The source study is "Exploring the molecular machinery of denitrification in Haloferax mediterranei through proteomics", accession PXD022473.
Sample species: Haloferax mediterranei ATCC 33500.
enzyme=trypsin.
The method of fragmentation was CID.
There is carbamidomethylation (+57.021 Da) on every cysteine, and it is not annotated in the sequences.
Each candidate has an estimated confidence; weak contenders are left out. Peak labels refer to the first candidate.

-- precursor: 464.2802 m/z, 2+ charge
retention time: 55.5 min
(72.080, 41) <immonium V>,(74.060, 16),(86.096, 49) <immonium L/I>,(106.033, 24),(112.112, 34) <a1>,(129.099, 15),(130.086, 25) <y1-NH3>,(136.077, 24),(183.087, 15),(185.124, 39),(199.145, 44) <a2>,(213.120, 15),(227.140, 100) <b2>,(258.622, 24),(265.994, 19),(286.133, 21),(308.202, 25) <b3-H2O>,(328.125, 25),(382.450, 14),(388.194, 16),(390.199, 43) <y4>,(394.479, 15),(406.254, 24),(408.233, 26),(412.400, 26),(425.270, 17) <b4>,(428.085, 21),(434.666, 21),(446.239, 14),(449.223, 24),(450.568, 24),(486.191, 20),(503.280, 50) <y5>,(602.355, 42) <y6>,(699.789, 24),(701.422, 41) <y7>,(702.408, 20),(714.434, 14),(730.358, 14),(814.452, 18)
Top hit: [+26.0157]-LSVVIDGAK (likely)
Precursor neutral mass: 926.546 Da